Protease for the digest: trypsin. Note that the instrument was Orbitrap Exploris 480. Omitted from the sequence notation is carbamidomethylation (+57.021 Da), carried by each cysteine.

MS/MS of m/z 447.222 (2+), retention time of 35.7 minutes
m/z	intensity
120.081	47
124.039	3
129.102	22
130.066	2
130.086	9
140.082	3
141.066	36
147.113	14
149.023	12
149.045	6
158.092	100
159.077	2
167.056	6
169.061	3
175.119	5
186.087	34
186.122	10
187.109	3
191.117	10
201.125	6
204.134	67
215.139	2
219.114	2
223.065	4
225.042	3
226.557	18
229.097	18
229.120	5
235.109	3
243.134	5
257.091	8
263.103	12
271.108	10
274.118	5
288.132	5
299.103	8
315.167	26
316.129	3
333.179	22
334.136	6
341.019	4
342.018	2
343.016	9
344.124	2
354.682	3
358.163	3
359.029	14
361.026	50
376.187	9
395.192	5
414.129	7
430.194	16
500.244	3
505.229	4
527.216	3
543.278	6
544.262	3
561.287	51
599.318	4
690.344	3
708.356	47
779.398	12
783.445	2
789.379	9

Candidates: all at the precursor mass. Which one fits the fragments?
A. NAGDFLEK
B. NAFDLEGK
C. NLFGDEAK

B (NAFDLEGK).

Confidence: secure
Explained peaks: 120.081: imm. F | 129.102: y1-H2O | 130.086: y1-NH3 | 147.113: y1 | 158.092: a2 | 169.061: b2-NH3 | 186.087: b2 | 186.122: y2-H2O | 187.109: y2-NH3 | 191.117: internal AF-CO | 201.125: internal DL-CO | 204.134: y2 | 215.139: internal LE-CO | 219.114: internal AF | 229.120: internal DL | 235.109: internal FD-CO | 243.134: internal LE | 263.103: internal FD | 315.167: y3-H2O | 316.129: b3-NH3 | 333.179: y3 | 354.682: y6^2 | 358.163: internal DLE | 376.187: internal FDL | 505.229: internal FDLE | 543.278: y5-H2O | 544.262: y5-NH3 | 561.287: y5 | 690.344: y6-H2O | 708.356: y6 | 779.398: y7